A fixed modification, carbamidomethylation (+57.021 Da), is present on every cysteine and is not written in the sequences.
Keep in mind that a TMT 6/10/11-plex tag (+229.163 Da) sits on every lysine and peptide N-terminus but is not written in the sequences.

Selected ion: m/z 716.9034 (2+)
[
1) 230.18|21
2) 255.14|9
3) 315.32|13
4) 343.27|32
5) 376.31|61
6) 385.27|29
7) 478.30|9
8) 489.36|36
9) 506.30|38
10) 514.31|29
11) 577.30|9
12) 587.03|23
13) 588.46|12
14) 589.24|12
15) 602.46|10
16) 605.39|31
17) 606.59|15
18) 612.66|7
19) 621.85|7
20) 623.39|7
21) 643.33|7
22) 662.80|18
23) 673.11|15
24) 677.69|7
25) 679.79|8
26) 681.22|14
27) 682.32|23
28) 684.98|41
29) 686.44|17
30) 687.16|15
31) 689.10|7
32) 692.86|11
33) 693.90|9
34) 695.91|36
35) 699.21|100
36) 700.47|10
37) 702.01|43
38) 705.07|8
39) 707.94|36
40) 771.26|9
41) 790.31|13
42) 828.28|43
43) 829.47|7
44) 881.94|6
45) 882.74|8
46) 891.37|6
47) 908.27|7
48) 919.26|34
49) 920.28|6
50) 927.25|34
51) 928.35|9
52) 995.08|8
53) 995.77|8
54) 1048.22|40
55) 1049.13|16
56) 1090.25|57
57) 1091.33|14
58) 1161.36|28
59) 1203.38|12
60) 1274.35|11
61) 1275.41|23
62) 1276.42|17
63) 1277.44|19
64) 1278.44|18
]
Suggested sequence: LYVGGAEELPR
Chance of being right: 99%
Alternative assignments: -
Modified residues: only the fixed ones
Monoisotopic mass: 1431.7925 Da
Backbone bonds with an ion: 7 of 10
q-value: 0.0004
Source protein: Ubiquitin carboxyl-terminal hydrolase 35 (USP35, Q9P2H5)
Protein positions: 48-58
Order not shown by the fragments: G5-A6, L9-R11
Fragment ions: 255.14 (y(2)-NH3); 315.32 (a(1)); 343.27 (b(1)); 385.27 (y(3)); 478.30 (a(2)); 506.30 (b(2)); 514.31 (y(4)); 577.30 (a(3)); 605.39 (b(3)); 606.59 (b(3) iso1); 643.33 (y(5)); 707.94 (precursor-H2O++); 771.26 (y(7)); 790.31 (b(6)); 828.28 (y(8)); 829.47 (y(8) iso1); 891.37 (a(7)); 919.26 (b(7)); 920.28 (b(7) iso1); 927.25 (y(9)); 928.35 (y(9) iso1); 1090.25 (y(10)); 1091.33 (y(10) iso1)

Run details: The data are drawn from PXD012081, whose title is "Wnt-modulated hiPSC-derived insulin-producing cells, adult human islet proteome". Material from Homo sapiens was analysed. The sample: run type: fraction series; material: hiPSC-derived pancreatic endocrine cells and adult pancreatic islets (mixed in TMT pool); extract: basic pH reversed-phase peptide fraction. The peptides come from proteins digested with trypsin. Spectra from Orbitrap Fusion, fragmentation method CID. Fragment masses are of low resolution, good to about 0.5 m/z.